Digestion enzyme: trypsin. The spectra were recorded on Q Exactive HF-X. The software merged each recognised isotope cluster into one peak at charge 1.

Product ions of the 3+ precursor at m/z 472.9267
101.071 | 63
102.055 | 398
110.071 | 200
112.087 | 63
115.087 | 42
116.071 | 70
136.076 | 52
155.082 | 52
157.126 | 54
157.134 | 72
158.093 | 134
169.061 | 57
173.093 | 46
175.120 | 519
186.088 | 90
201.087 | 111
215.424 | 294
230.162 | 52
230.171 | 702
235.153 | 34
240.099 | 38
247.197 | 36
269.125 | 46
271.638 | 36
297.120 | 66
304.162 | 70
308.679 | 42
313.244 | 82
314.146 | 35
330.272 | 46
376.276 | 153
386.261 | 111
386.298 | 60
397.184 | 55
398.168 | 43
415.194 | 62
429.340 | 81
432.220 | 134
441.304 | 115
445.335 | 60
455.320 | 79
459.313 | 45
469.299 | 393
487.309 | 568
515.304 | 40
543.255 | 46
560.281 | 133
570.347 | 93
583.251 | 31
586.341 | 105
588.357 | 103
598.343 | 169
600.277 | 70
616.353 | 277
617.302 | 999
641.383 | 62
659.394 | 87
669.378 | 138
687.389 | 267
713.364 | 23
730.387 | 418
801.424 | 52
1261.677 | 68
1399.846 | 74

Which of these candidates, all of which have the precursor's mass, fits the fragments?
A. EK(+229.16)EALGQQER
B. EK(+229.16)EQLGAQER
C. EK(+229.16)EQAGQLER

EK(+229.16)EALGQQER, option A.

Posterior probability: 0.99
Peak identities: 101.071 is imm(Q) | 102.055 is a1 | 112.087 is imm(R-17) | 158.093 is y1-17 | 173.093 is int. EA-28 | 175.120 is y1 | 186.088 is int. GQ | 201.087 is int. EA | 230.171 is whole tag | 235.153 is b2-18(2+) | 271.638 is y4-18(2+) | 304.162 is y2 | 308.679 is b3(2+) | 314.146 is int. GQQ | 415.194 is y3-17 | 432.220 is y3 | 459.313 is a2 | 469.299 is b2-18 | 487.309 is b2 | 543.255 is y4-17 | 560.281 is y4 | 588.357 is a3 | 598.343 is b3-18 | 600.277 is y5-17 | 616.353 is b3 | 617.302 is y5 | 659.394 is a4 | 669.378 is b4-18 | 687.389 is b4 | 713.364 is y6-17 | 730.387 is y6 | 801.424 is y7